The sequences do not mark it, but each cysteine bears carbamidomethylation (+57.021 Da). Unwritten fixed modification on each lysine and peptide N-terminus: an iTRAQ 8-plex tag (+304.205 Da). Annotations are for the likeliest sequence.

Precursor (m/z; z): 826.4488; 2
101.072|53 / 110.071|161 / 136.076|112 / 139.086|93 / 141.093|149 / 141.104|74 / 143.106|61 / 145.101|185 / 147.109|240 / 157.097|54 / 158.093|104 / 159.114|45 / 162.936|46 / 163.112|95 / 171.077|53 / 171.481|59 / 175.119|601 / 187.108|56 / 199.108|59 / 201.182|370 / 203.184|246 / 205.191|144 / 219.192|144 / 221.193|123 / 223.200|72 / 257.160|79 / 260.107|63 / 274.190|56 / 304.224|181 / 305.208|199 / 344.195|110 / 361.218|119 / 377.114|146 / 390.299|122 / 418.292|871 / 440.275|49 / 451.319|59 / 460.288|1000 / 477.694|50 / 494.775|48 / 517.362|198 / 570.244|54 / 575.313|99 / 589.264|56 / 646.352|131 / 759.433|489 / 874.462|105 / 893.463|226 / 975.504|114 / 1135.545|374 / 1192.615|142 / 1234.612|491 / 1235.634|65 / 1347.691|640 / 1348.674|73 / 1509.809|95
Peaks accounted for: 158.093 y1-NH3+, 159.114 internal VS-CO, 175.119 y1+, 187.108 internal VS, 257.160 y2-NH3+, 260.107 internal VC, 274.190 y2+, 344.195 y3-NH3+, 361.218 y3+, 377.114 internal CTD, 390.299 a1+, 418.292 b1+, 460.288 y4+, 517.362 b2+, 575.313 y5+, 646.352 y6+, 759.433 y7+, 874.462 y8+, 893.463 b5+, 975.504 y9+, 1135.545 y10+, 1192.615 b8+, 1234.612 y11+
Proposed peptides:
- LVCTDIADVSVR (99%)
Theoretical neutral mass: 1650.8918 Da
Precursor error: -5.3 ppm
Intensity explained: 58%
Backbone bonds with an ion: 11 of 11
Neutral mass: 1650.883 Da

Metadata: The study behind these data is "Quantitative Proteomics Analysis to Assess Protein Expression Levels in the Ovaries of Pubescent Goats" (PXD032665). The sample analysed here came from Capra hircus. Experimental condition: strain: Anhui white goat; material: ovary; itraq mix: prepubertal and pubertal ovaries. The sample was digested using trypsin. Data were collected on Q Exactive HF.